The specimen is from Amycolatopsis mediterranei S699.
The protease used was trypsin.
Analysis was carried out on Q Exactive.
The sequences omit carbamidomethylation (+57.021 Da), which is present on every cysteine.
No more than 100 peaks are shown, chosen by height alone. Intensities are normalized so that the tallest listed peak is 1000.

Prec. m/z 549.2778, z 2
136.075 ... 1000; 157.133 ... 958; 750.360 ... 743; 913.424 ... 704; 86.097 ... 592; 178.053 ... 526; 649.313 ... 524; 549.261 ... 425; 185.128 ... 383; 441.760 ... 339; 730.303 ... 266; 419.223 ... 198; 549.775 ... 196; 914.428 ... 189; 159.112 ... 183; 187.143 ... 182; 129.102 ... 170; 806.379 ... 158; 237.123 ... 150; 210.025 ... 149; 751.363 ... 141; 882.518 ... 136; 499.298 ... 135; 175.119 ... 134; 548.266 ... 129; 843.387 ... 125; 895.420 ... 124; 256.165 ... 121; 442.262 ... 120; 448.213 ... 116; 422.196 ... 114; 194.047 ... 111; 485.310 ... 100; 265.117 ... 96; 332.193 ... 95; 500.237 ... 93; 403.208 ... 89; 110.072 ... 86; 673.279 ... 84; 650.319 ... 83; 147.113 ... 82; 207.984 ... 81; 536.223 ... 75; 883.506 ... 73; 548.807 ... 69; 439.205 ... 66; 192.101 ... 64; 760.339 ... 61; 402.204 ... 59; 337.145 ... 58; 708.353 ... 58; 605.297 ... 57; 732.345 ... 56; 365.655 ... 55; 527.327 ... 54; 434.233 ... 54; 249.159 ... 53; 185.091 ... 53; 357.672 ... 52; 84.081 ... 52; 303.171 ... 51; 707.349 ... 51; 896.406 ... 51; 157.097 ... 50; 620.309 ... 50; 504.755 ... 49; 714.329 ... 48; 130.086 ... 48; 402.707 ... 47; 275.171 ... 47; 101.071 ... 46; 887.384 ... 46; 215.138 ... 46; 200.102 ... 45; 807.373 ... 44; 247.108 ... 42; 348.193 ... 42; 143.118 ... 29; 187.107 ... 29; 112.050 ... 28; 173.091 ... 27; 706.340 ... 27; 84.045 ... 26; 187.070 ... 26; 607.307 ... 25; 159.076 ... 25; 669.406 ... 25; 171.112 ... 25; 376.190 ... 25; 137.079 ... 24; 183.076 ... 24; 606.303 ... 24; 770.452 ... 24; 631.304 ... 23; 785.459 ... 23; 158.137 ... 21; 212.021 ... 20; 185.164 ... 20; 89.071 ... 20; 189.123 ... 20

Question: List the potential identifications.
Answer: ALYTTESGGAK 99%

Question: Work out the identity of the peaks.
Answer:
84.045  imm(E-H2O)
84.081  imm(K-NH3)
86.097  imm(L/I)
129.102  y1-H2O
130.086  y1-NH3
136.075  imm(Y)
137.079  imm(Y) isotope
147.113  y1
157.133  a2
158.137  a2 isotope
185.128  b2
237.123  YT-CO internal
247.108  YT-H2O internal
265.117  YT internal
275.171  y3
332.193  y4
348.193  b3
419.223  y5
448.213  y9-H2O++
504.755  y10-H2O++
631.304  y7-H2O
649.313  y7
650.319  y7 isotope
732.345  y8-H2O
750.360  y8
751.363  y8 isotope
895.420  y9-H2O
896.406  y9-NH3
913.424  y9
914.428  y9 isotope

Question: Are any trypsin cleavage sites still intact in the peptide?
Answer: None were missed.